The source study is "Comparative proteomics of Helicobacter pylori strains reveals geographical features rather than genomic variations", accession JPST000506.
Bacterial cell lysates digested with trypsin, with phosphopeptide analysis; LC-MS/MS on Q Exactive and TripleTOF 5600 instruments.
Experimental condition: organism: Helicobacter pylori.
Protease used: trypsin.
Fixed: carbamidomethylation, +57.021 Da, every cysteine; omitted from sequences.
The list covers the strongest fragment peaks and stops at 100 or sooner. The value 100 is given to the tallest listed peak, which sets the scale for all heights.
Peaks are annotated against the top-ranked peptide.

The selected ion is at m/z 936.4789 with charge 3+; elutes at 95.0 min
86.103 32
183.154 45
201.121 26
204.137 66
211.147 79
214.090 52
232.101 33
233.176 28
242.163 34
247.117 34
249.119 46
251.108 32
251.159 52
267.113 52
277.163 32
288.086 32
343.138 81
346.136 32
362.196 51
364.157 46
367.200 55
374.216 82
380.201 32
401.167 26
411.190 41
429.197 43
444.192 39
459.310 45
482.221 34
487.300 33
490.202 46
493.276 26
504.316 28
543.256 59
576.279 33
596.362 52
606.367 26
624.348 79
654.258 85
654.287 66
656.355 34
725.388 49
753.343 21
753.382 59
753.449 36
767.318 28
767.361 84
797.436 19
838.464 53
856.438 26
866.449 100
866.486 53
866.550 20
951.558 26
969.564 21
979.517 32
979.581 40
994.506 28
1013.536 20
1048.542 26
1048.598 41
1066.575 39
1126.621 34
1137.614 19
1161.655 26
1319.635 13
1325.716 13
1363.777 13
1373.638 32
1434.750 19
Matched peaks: 204.137 y2 +GK, 367.200 y3 +Y, 482.221 y4 +D, 654.287 y6 +GD, 767.361 y7 +I, 866.449 y8 +V, 1434.750 y14, 232.101 b3 +SGS, 994.506 b9, 1373.638 b12 +LHE, 214.090 b3-H2O, 343.138 b4-H2O, 490.202 b5-H2O, 288.086 internal GDD, 364.157 internal SEF, 374.216 internal PLY, 380.201 internal LHE, 401.167 internal IGDD, 487.300 internal LPLY, 493.276 internal LHEI, 543.256 internal YLHE, 624.348 internal PLYLH
Match: SGSEFLPLYLHEIISIAAVIGDDYGK, 90%
Theoretical neutral mass: 2806.4429 Da
Mass error: -10.0 ppm
Intensity explained: 39%
Residues whose order the peaks leave open: S1-S3, E4-Y9, L10-E12, I13-A18, G21-D22, G25-K26